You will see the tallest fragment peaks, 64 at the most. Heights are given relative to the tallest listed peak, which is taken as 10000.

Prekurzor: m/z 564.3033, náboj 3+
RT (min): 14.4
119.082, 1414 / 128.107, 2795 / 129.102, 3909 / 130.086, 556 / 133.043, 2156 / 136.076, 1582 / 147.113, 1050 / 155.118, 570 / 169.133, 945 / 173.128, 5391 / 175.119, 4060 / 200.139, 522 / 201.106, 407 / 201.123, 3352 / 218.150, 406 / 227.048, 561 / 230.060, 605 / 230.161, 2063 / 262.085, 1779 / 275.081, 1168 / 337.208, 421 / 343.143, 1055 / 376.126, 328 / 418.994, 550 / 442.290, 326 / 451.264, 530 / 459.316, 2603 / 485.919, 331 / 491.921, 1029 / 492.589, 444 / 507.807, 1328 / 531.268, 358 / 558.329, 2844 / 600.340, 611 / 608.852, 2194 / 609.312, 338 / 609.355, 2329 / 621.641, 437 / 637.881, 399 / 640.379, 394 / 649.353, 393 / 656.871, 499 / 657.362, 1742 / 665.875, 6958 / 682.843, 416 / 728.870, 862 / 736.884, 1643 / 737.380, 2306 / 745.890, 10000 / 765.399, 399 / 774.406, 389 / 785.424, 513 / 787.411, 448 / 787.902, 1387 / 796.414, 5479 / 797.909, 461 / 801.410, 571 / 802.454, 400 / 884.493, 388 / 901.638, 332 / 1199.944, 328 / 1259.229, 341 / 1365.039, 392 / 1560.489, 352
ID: VTC[Carbamidomethyl]NTTLVEVDKRR - 99%
Calculated mass: 1689.8832 Da | Precursor error: +2.9 ppm | Backbone bonds with an ion: 11 of 13 | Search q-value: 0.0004 | From protein: Fluoroacetyl-CoA thioesterase (flK, C7GFP3) | Protein positions: 77-90 | Protein's organism: Roseburia intestinalis | Neutral mass: 1689.888 Da
Labelled peaks: 133.04 -> Imm-C(cam), 173.13 -> a2, 175.12 -> y1, 201.12 -> b2, 230.16 -> y3^2, 262.09 -> internal TC[Carbamidomethyl], 275.08 -> internal C[Carbamidomethyl]N, 337.21 -> y5^2, 343.14 -> b3-H2O, 376.13 -> internal TC[Carbamidomethyl]N, 442.29 -> y3-NH3, 451.26 -> y7^2, 459.32 -> y3, 507.81 -> y8^2, 558.33 -> y9^2, 600.34 -> y10-NH3^2, 608.85 -> y10^2, 609.36 -> y10^2 isotope, 656.87 -> y11-H2O^2, 657.36 -> y11-NH3^2, 665.88 -> y11^2, 736.88 -> y12-H2O^2, 737.38 -> y12-NH3^2, 745.89 -> y12^2, 785.42 -> y6-NH3, 787.41 -> y13-H2O^2, 787.90 -> y13-NH3^2, 796.41 -> y13^2, 802.45 -> y6, 884.49 -> y7-NH3

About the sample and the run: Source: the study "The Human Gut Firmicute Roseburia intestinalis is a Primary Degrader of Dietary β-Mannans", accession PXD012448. The sample was taken from Roseburia intestinalis L1-82. Conditions of this sample: strain: L1-82; genome: PRJNA30005; medium: YCFA with 0.5% acetylated galactoglucomannan; time: mid-exponential phase. The proteins had been digested by trypsin. The fragmentation method was HCD, and the measurements were made on Q Exactive.